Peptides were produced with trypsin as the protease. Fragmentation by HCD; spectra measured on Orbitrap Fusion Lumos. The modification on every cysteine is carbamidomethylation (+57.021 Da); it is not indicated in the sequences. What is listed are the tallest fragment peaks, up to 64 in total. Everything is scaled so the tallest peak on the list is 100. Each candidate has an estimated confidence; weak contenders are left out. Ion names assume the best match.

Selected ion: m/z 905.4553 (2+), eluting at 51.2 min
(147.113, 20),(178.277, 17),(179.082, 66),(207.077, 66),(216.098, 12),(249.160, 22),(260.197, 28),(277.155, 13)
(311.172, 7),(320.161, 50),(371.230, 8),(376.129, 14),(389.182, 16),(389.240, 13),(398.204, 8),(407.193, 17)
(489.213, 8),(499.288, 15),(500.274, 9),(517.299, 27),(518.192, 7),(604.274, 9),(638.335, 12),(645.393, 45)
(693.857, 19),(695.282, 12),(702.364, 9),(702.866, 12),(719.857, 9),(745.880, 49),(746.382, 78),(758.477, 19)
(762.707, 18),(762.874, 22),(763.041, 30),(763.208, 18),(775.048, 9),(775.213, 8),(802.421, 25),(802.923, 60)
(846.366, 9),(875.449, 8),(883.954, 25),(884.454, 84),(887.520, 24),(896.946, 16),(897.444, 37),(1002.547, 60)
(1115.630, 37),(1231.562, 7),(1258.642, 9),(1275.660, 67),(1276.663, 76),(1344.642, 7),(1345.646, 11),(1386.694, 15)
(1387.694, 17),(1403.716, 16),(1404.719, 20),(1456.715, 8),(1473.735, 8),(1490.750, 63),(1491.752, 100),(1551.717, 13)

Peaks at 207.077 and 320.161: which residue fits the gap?
A residue mass of 113.084, that of leucine or isoleucine (L/I), matches the observed gap of 113.084.

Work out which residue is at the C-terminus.
Lysine, written K.

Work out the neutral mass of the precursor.
1808.896 Da, obtained as 2 × (m/z − 1.00728).

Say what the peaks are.
- 147.113: y1 +K
- 260.197: y2 +L
- 389.240: y3 +E
- 517.299: y4 +Q
- 645.393: y5 +K
- 758.477: y6 +I
- 887.520: y7 +E
- 1002.547: y8 +D
- 1115.630: y9 +I
- 1275.660: y10 +C
- 638.335: y10++
- 1403.716: y11 +Q
- 702.364: y11++
- 1490.750: y12 +S
- 745.880: y12++
- 802.421: y13++ +I
- 207.077: b1 +[+43.0058]-Y
- 320.161: b2 +I
- 407.193: b3 +S
- 695.282: b5 +QC
- 371.230: y3-H2O
- 499.288: y4-H2O
- 500.274: y4-NH3
- 1258.642: y10-NH3
- 1386.694: y11-NH3
- 693.857: y11-NH3++
- 1473.735: y12-NH3
- 389.182: b3-H2O
- 179.082: a1
- 896.946: parent-NH3++
- 216.098: internal SQ
- 376.129: internal SQC
- 489.213: internal ISQC
- 518.192: internal CIDE
- 702.866: y11++ isotope
- 746.382: y12++ isotope
- 1276.663: y10 isotope
- 1387.694: y11-NH3 isotope
- 1404.719: y11 isotope
- 1491.752: y12 isotope

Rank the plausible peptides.
[+43.0058]-YISQCIDEIKQELK
ID confidence: 90%

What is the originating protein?
AP-3 complex subunit delta-1 (AP3D1, O14617, Homo sapiens), residues 35 to 48; number of other genes with the same peptide: 1.

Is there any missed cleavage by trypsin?
The missed-cleavage count is 1, with no cut after K10.